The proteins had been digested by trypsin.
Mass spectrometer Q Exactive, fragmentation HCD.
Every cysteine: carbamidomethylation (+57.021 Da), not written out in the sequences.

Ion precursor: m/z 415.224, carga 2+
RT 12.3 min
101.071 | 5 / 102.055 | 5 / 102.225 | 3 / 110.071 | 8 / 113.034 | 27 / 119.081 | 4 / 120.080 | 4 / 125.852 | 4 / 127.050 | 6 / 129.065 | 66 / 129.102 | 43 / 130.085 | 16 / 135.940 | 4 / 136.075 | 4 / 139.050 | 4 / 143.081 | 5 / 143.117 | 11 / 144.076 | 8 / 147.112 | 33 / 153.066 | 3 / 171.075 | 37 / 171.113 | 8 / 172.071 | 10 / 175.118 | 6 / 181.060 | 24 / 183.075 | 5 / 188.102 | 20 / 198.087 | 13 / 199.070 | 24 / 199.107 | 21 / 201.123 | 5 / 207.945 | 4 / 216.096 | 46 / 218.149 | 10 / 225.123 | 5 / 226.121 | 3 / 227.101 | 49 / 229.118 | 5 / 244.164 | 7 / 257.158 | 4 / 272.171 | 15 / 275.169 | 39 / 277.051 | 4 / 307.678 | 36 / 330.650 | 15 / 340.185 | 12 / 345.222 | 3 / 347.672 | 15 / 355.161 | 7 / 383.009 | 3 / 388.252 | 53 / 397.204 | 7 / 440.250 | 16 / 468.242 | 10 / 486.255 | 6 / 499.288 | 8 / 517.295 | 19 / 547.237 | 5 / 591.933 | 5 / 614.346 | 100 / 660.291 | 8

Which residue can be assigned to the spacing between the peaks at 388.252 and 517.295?
Observed 129.043, residue mass 129.043, matched to glutamate (E).

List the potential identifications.
TNPELGAK - 99%

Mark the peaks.
101.071 int GA-CO, 102.055 immonium E, 129.065 int GA, 129.102 y1-H2O, 130.085 y1-NH3, 143.117 int LG-CO, 147.112 y1, 171.113 int LG, 188.102 a2, 198.087 b2-H2O, 199.070 b2-NH3, 199.107 int PE-CO, 201.123 y2-NH3, 216.096 b2, 218.149 y2, 227.101 int PE, 257.158 y3-H2O, 275.169 y3, 307.678 y6^2, 340.185 int PEL, 388.252 y4, 397.204 int PELG, 468.242 int PELGA, 499.288 y5-H2O, 517.295 y5, 614.346 y6

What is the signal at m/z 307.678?
m/z 307.678 corresponds to y6^2, i.e. the last 6 residues (PELGAK), charge 2+.